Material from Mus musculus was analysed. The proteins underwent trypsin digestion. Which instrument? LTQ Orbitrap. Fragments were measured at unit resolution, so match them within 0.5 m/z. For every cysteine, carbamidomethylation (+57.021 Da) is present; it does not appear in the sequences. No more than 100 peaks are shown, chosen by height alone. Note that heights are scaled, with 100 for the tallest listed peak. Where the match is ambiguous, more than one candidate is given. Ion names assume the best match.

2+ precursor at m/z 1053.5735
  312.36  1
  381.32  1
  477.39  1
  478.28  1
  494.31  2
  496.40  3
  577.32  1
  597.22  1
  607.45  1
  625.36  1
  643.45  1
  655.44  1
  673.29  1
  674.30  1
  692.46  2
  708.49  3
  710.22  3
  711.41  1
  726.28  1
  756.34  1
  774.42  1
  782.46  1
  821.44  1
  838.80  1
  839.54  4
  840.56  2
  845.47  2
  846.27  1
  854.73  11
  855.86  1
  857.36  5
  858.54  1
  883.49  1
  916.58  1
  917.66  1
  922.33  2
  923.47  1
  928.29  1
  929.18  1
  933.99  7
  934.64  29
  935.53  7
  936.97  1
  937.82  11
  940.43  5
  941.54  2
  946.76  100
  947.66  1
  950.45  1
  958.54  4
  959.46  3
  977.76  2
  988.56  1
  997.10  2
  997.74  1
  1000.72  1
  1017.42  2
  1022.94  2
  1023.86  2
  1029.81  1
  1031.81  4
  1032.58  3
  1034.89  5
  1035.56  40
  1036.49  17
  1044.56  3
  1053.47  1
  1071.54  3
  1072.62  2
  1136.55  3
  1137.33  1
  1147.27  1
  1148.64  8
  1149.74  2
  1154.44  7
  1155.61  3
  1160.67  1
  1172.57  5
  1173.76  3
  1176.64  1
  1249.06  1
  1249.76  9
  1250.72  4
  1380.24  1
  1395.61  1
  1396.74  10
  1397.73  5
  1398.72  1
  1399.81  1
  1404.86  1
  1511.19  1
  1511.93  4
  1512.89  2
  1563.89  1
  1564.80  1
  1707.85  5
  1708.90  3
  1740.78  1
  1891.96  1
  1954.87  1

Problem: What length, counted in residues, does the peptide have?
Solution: 19 amino acid residues.

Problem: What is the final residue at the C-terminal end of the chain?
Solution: K = lysine.

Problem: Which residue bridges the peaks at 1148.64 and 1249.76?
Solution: Delta = 101.12; match: threonine (T) (residue mass 101.05).

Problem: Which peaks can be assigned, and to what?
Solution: 708.49 y6, 934.64 y8, 1035.56 y9, 1148.64 y10, 1249.76 y11, 1396.74 y12, 1511.93 y13, 1707.85 y15, 854.73 y15²⁺, 946.76 y17²⁺, 997.10 y18²⁺, 496.40 b5, 710.22 b7, 857.36 b8, 958.54 b9, 1071.54 b10, 1172.57 b11, 937.82 y17-H2O²⁺, 839.54 b8-H2O, 940.43 b9-H2O, 1154.44 b11-H2O, 1044.56 precursor-H2O²⁺, 711.41 b7 isotope, 840.56 b8-H2O isotope, 858.54 b8 isotope, 935.53 y8 isotope, 941.54 b9-H2O isotope, 959.46 b9 isotope, 1036.49 y9 isotope, 1072.62 b10 isotope, 1149.74 y10 isotope, 1155.61 b11-H2O isotope, 1173.76 b11 isotope, 1250.72 y11 isotope, 1397.73 y12 isotope, 1512.89 y13 isotope, 1708.90 y15 isotope

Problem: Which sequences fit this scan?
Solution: LTPSPVDFTITPETLQNVK(+6)
Confidence in the match: confident, 99%

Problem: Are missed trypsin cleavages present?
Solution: No, none.